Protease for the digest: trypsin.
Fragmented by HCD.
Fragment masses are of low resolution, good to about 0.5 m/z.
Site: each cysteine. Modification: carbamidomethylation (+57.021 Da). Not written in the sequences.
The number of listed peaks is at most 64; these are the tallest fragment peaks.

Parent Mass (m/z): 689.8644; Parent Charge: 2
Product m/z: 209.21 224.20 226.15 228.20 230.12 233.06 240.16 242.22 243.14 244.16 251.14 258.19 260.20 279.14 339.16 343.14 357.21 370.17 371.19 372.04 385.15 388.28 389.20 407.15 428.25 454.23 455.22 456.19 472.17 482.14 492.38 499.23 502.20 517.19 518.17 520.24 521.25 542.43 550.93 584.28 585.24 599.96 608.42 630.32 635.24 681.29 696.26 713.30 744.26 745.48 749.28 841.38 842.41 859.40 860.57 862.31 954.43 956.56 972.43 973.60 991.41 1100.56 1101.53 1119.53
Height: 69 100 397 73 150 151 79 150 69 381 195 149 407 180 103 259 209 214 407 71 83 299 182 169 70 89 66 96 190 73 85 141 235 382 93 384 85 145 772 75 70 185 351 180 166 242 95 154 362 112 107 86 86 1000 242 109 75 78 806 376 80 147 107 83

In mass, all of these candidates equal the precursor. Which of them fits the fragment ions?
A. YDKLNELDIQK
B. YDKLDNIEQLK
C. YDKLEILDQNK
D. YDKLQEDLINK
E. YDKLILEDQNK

The answer is B. Matched b and y fragment ions: 11 for A, 18 for B, 9 for C, 9 for D and 9 for E.

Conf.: 99%
Peaks accounted for:
y2-18 242.22
a2 251.14
y2 260.20
b2 279.14
y3-18 370.17
y3-17 371.19
y3-17 13C 372.04
y3 388.28
b3 407.15
a4 492.38
y4-18 499.23
b4-18 502.20
y4 517.19
y4 13C 518.17
b4 520.24
b4 13C 521.25
y9^2 550.93
y10^2 608.42
y5 630.32
b5 635.24
y6 744.26
b6 749.28
y7-18 841.38
y7 859.40
y7 13C 860.57
b7 862.31
y8-18 954.43
y8 972.43
y8 13C 973.60
b8 991.41
y9 1100.56
b9 1119.53